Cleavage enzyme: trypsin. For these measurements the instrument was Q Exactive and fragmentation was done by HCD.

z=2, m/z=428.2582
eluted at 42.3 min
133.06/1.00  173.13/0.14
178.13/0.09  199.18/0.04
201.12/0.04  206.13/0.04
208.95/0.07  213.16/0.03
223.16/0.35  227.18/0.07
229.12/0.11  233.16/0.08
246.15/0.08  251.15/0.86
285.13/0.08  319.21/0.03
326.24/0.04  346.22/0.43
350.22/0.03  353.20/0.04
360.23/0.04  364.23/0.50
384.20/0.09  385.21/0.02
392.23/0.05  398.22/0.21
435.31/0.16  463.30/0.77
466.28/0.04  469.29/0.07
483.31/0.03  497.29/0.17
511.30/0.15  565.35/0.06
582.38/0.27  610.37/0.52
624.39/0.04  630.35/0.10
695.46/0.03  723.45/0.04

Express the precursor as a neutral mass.
Neutral mass = 2 × (m/z − 1.00728) = 854.502 Da.

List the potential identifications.
HLLVFIN (95%)

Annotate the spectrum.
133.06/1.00 [y1]  173.13/0.14 [n/a]
178.13/0.09 [n/a]  199.18/0.04 [internal LL-CO]
201.12/0.04 [n/a]  206.13/0.04 [n/a]
208.95/0.07 [n/a]  213.16/0.03 [internal LV]
223.16/0.35 [a2]  227.18/0.07 [internal LL]
229.12/0.11 [y2-NH3]  233.16/0.08 [n/a]
246.15/0.08 [y2]  251.15/0.86 [b2]
285.13/0.08 [n/a]  319.21/0.03 [n/a]
326.24/0.04 [internal LLV]  346.22/0.43 [b3-H2O]
350.22/0.03 [n/a]  353.20/0.04 [n/a]
360.23/0.04 [internal LVF]  364.23/0.50 [b3]
384.20/0.09 [n/a]  385.21/0.02 [n/a]
392.23/0.05 [n/a]  398.22/0.21 [n/a]
435.31/0.16 [a4]  463.30/0.77 [b4]
466.28/0.04 [n/a]  469.29/0.07 [n/a]
483.31/0.03 [n/a]  497.29/0.17 [n/a]
511.30/0.15 [n/a]  565.35/0.06 [n/a]
582.38/0.27 [a5]  610.37/0.52 [b5]
624.39/0.04 [n/a]  630.35/0.10 [n/a]
695.46/0.03 [a6]  723.45/0.04 [b6]

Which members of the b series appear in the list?
b2, b3, b4, b5 and b6.

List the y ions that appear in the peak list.
y1 and y2.

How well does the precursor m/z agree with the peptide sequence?
By calculation the m/z is 428.2580, which means an error of +0.5 ppm.

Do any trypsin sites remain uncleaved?
None.